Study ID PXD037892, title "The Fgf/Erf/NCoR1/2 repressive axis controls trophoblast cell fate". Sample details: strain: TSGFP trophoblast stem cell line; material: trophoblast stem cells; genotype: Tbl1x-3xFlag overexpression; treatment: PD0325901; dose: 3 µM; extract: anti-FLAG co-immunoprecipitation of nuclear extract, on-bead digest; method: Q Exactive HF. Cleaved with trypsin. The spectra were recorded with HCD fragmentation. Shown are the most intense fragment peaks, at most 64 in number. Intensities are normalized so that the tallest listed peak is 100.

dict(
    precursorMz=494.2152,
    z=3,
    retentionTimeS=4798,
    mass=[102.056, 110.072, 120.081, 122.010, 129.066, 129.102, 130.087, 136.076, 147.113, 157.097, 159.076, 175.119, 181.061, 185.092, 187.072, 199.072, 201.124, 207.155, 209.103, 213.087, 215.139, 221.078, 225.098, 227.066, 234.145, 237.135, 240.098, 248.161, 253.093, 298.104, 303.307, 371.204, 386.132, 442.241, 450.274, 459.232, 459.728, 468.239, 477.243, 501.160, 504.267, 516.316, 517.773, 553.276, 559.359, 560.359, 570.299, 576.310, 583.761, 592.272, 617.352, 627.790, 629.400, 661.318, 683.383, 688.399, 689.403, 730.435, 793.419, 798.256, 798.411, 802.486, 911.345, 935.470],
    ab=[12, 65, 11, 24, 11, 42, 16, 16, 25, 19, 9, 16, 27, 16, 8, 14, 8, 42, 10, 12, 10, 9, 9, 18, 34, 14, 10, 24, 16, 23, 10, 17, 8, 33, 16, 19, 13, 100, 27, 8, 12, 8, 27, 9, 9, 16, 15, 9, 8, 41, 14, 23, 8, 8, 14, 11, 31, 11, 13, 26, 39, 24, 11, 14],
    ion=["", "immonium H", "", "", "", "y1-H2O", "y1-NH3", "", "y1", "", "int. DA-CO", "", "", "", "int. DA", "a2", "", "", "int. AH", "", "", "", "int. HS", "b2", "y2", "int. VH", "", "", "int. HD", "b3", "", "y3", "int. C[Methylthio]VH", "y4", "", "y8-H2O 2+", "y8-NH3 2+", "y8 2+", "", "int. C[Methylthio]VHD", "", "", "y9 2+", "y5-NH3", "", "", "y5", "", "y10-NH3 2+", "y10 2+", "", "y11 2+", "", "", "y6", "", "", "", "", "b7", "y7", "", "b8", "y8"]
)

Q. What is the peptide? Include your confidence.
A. [Gln->pyro-Glu]-QDAC[Methylthio]VHDLQAHSK 99%